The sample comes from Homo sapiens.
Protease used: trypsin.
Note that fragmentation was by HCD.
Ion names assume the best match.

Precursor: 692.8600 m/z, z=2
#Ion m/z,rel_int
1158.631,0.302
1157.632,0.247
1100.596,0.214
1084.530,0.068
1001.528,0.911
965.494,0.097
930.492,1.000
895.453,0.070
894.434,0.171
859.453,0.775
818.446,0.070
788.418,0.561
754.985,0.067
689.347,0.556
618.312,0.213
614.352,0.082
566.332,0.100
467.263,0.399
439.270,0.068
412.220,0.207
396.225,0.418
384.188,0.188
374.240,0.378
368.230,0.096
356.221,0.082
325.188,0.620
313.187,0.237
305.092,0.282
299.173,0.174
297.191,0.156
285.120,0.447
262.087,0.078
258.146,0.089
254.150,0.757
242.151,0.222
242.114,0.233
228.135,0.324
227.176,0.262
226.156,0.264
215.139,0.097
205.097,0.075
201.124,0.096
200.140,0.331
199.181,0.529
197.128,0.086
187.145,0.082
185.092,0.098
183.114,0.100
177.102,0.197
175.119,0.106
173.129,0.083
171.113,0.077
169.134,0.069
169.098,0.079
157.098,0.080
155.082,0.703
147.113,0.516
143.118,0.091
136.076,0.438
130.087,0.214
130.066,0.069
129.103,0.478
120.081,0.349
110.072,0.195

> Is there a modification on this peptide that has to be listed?
Affirmative: carbamylation on the N-terminus.

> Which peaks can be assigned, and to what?
147.113 y1 | 374.240 y4 | 618.312 y6 | 689.347 y7 | 788.418 y8 | 859.453 y9 | 930.492 y10 | 1001.528 y11 | 1100.596 y12 | 285.120 b3 | 384.188 b4 | 129.103 y1-H2O | 130.087 y1-NH3 | 228.135 GVA internal | 242.151 VAA internal | 254.150 PGV internal | 299.173 GVAA internal | 313.187 VAAA internal | 325.188 PGVA internal | 396.225 PGVAA internal | 467.263 PGVAAA internal

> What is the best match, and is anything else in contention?
[Carbamyl]-SPGVAAAVAEDGGLK [very strong, 99%]

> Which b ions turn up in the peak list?
b3 and b4.